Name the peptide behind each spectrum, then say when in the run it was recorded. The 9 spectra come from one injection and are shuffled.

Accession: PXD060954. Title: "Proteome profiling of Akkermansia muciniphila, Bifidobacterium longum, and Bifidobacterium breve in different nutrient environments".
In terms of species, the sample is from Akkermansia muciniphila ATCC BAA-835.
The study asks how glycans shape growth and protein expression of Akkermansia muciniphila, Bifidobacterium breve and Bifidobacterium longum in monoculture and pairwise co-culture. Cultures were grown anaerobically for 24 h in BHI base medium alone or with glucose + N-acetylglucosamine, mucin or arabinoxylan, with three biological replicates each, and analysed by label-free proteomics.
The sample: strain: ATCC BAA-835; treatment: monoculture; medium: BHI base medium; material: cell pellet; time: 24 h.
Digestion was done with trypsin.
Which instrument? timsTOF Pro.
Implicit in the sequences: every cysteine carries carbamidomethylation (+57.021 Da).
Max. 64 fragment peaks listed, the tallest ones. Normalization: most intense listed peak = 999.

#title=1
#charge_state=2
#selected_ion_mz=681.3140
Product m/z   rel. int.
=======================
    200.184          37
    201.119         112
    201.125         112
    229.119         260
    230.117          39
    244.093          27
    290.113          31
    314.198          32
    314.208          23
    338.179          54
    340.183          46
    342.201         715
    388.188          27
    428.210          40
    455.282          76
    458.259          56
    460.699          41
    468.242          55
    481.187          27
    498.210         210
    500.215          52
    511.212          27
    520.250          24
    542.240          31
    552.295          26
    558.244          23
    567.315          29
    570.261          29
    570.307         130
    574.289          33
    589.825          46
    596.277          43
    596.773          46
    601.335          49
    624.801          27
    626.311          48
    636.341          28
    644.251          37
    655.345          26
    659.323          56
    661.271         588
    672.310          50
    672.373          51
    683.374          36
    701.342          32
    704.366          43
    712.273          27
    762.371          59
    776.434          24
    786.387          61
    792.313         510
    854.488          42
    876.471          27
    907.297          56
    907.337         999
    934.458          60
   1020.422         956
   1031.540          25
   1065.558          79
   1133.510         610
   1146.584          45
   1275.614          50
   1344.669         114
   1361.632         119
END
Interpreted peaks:
338.18: y2 +YR
498.21: y3 +C
661.27: y4 +Y
792.31: y5 +M
907.34: y6 +D
1020.42: y7 +L
1133.51: y8 +I
229.12: b2 +DI
342.20: b3 +I
455.28: b4 +L
570.31: b5 +D
701.34: b6 +M
481.19: y3-NH3
644.25: y4-NH3
558.24: y8-H2O++
552.30: b5-H2O
201.13: a2
314.21: a3
672.31: precursor-H2O++
Proposed sequence: DIILDMYCYR
Posterior probability: 0.99
RT (min): 21.1

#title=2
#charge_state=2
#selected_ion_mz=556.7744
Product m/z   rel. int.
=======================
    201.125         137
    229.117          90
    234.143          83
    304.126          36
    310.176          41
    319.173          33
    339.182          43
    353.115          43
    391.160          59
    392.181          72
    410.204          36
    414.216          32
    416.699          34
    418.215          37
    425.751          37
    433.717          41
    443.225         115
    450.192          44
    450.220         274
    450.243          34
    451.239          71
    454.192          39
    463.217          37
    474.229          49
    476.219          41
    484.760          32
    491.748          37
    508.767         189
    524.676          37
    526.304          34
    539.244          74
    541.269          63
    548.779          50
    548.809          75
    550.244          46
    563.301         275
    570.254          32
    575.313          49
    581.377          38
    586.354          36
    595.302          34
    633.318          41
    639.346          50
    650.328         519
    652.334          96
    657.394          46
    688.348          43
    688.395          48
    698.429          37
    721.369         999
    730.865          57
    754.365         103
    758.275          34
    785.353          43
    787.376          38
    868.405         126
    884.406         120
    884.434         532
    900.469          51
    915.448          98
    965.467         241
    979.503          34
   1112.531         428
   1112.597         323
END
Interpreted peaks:
234.14: y2 +SK
450.22: y4 +SE
563.30: y5 +I
650.33: y6 +S
721.37: y7 +A
884.43: y8 +Y
229.12: b2 +DL
392.18: b3 +Y
463.22: b4 +A
550.24: b5 +S
433.72: y8-H2O++
979.50: y9-H2O
201.13: a2
Proposed sequence: DLYASISESK
Posterior probability: 0.99
RT (min): 14.0

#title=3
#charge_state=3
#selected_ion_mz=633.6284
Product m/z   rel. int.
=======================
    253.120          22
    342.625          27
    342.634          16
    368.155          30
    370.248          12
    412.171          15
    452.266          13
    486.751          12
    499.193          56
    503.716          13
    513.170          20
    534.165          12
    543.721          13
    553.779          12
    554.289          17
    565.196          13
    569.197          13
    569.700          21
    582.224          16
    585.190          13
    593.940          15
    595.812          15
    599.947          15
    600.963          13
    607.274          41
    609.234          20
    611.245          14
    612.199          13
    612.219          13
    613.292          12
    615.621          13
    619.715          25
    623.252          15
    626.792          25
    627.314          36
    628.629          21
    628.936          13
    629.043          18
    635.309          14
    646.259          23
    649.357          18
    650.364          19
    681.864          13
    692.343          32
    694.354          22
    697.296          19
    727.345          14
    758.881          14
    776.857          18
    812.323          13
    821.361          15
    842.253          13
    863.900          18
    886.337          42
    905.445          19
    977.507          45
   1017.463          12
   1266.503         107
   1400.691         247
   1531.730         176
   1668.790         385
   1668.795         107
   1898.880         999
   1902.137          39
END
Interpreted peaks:
649.36: y5
977.51: y8 +GDR
553.78: y9++ +E
627.31: y10++ +F
1400.69: y11 +F
1531.73: y12 +M
1668.80: y13 +H
599.95: y14+++ +E
368.16: b3 +TEH
499.19: b4 +M
646.26: b5 +F
692.34: y11-NH3++
1898.88: precursor
Proposed sequence: TEHMFFEGDRIDFVR
Posterior probability: 0.99
RT (min): 18.5

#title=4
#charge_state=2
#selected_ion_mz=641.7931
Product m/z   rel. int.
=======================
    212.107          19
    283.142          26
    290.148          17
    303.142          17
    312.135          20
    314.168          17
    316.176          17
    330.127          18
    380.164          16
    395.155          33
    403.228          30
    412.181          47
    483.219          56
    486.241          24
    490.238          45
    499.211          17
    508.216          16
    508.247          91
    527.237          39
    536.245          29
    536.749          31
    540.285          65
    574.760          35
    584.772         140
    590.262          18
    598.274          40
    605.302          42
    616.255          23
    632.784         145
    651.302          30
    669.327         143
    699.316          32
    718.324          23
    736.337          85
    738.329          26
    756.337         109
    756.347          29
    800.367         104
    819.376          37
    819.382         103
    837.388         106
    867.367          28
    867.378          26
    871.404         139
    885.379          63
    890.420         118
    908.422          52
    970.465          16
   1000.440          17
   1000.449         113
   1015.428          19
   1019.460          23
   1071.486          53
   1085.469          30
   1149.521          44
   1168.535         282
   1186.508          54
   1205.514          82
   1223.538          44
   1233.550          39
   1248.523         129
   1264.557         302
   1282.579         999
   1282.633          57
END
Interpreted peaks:
290.15: y2 +DR
403.23: y3 +I
540.29: y4 +H
669.33: y5 +E
800.37: y6 +M
871.40: y7 +A
1000.45: y8 +E
1071.49: y9 +A
536.25: y9++
1168.54: y10 +P
584.77: y10++
283.14: b3 +NPA
412.18: b4 +E
483.22: b5 +A
527.24: y9-H2O++
395.16: b4-NH3
632.78: precursor-H2O++
1282.58: precursor
536.75: y9++ isotope
Proposed sequence: NPAEAMEHIDR
Posterior probability: 0.99
Likely co-fragmented peptide: HPVSSPMTAEEGTAFHHS, 3+, precursor 641.29. Ions: y3 380.16, b5 508.25, y5 598.27, b6 605.30, y6 699.32, b7 736.34, y7 756.34, b8 837.39, y8 885.38, b9 908.42, y11 1186.51, b12 1223.54
RT (min): 11.0

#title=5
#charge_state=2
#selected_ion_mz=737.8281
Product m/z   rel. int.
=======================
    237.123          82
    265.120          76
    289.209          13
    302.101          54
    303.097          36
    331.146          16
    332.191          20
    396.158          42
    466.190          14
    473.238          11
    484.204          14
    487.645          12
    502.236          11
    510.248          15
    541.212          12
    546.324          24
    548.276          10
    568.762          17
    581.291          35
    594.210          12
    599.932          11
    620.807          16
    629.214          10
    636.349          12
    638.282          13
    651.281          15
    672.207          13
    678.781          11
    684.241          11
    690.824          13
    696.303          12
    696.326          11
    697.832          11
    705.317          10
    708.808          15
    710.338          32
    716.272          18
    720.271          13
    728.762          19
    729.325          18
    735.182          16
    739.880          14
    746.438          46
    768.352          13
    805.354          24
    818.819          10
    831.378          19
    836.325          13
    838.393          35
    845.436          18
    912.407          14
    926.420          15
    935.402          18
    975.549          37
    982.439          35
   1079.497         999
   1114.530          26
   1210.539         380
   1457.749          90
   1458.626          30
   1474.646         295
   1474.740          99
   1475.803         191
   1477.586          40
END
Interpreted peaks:
581.29: y5
710.34: y6 +E
838.39: y7 +Q
982.44: y9 +GS
1079.50: y10 +P
1210.54: y11 +M
265.12: b2 +TY
396.16: b3 +M
237.12: a2
1474.65: precursor
Proposed sequence: TYMPGSQEAAYEK
Posterior probability: 0.99
Likely co-fragmented peptide: TVDNATQTVTIANK, 2+, precursor 738.39. Ions: y3 332.19, y5 546.32, y7 746.44, b8 831.38, y9 975.55
RT (min): 11.3

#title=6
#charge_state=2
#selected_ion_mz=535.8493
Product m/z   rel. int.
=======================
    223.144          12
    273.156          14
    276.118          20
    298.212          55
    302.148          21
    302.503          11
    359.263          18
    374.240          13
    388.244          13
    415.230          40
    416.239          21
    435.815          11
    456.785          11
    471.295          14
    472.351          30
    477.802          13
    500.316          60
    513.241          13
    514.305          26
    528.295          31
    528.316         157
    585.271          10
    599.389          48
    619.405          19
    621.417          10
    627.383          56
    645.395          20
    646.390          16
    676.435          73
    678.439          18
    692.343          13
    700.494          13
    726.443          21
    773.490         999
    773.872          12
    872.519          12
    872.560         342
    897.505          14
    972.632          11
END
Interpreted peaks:
359.26: y3 +LVK
472.35: y4 +L
676.44: y6 +GF
773.49: y7 +P
872.56: y8 +V
298.21: b3 +VVV
477.80: y9-NH3++
302.15: internal PGF
374.24: internal FLL
415.23: internal PGFL
528.32: internal PGFLL
627.38: internal PGFLLV
Proposed sequence: VVVPGFLLVK
Posterior probability: 0.99
RT (min): 23.7

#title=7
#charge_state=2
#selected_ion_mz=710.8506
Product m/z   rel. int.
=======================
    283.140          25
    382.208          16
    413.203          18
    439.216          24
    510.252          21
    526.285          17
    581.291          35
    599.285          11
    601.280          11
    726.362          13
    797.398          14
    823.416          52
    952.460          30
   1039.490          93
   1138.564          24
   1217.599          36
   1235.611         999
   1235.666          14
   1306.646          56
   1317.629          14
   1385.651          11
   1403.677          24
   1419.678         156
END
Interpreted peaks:
439.22: y3 +YEK
510.25: y4 +A
581.29: y5 +A
823.42: y7 +IE
952.46: y8 +E
1039.49: y9 +S
1138.56: y10 +V
1235.61: y11 +P
1306.65: y12 +A
283.14: b3 +NAP
382.21: b4 +V
1217.60: y11-H2O
413.20: internal PVSE
526.29: internal PVSEI
Proposed sequence: NAPVSEIEAAYEK
Posterior probability: 0.99
RT (min): 15.3

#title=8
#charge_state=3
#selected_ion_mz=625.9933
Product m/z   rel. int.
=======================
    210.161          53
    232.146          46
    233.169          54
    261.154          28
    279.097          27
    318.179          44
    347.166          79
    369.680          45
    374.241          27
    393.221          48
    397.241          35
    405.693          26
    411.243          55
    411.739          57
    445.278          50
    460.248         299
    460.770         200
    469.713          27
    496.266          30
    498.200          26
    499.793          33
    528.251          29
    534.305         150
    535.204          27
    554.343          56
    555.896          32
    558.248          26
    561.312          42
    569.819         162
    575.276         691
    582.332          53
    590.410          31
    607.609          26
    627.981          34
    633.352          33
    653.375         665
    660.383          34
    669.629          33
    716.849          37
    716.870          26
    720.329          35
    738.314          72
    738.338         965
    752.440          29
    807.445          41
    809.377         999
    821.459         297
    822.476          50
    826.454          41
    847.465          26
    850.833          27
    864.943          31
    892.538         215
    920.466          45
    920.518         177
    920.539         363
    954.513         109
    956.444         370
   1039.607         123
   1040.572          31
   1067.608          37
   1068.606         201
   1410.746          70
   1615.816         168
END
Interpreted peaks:
347.17: y3 +DGR
460.25: y4 +L
575.28: y5 +D
738.34: y6 +Y
369.68: y6++
809.38: y7 +A
956.44: y8 +F
528.25: y9++ +V
1615.82: y15
864.94: y16++ +I
374.24: b3 +FIL
445.28: b4 +A
582.33: b5 +H
653.38: b6 +A
821.46: b8 +PA
411.24: b8++
920.54: b9 +V
460.77: b9++
1067.61: b10 +F
534.31: b10++
569.82: b11++ +A
558.25: y5-NH3
720.33: y6-H2O
469.71: y8-H2O++
233.17: a2
554.34: a5
892.54: a9
1039.61: a10
279.10: internal YD
318.18: internal AVF
393.22: internal LAHA
Proposed sequence: FILAHAPAVFAYDLDGR
Posterior probability: 0.99
RT (min): 22.2

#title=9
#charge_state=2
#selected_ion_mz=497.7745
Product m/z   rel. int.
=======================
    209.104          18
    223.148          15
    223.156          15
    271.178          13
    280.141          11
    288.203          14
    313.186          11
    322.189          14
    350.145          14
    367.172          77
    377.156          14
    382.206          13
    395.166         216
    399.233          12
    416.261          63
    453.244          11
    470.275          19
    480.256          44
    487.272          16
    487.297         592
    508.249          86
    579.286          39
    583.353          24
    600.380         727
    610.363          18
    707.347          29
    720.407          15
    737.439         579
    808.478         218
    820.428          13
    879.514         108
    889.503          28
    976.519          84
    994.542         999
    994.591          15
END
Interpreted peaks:
288.20: y2 +LR
416.26: y3 +Q
487.30: y4 +A
600.38: y5 +I
737.44: y6 +H
808.48: y7 +A
879.51: y8 +A
395.17: b4
508.25: b5 +I
579.29: b6 +A
707.35: b7 +Q
820.43: b8 +L
271.18: y2-NH3
399.23: y3-NH3
470.28: y4-NH3
583.35: y5-NH3
720.41: y6-NH3
377.16: b4-H2O
367.17: a4
480.26: a5
994.54: precursor
209.10: internal AH
280.14: internal AAH
313.19: internal IAQ
322.19: internal AHI
Proposed sequence: DAAHIAQLR
Posterior probability: 0.99
RT (min): 10.6